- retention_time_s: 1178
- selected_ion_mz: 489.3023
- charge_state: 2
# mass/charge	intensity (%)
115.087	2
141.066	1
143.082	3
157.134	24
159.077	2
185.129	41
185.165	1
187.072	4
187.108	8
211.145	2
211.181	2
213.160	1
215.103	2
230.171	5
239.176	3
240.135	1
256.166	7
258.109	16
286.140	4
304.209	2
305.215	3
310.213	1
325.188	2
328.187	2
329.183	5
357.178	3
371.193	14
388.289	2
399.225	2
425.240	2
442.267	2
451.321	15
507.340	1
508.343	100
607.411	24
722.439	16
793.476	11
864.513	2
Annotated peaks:
m/z 451.321: y1
m/z 508.343: y2
m/z 607.411: y3
m/z 722.439: y4
m/z 793.476: y5
m/z 864.513: y6
m/z 185.129: b2
m/z 256.166: b3
m/z 371.193: b4
m/z 157.134: a2
m/z 115.087: int. AA-CO
m/z 143.082: int. AA
m/z 159.077: int. AD-CO
m/z 187.072: int. AD
m/z 187.108: int. DV-CO
m/z 215.103: int. DV
m/z 258.109: int. AAD
m/z 286.140: int. ADV
m/z 357.178: int. AADV
m/z 305.215: intact tag
Hits:
1) LAADVGK(+304.21) [0.99]
Mods: a TMTpro tag on K7
Formula: C37[13C]7H77N9[15N]2O13
Calculated mass: 976.5878 Da
Precursor mass error: +2.3 ppm
Matched intensity: 89%
Backbone bonds with an ion: 6 of 6
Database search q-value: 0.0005
Observed mass: 976.590 Da
Residues whose order the peaks leave open: none

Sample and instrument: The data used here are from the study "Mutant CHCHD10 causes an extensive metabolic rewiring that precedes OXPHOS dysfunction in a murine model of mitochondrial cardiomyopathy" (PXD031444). Species: Mus musculus. Conditions of this sample: material: heart. The sample was digested using trypsin. Mass spectrometer: Orbitrap Fusion Lumos. Fragmentation method: HCD.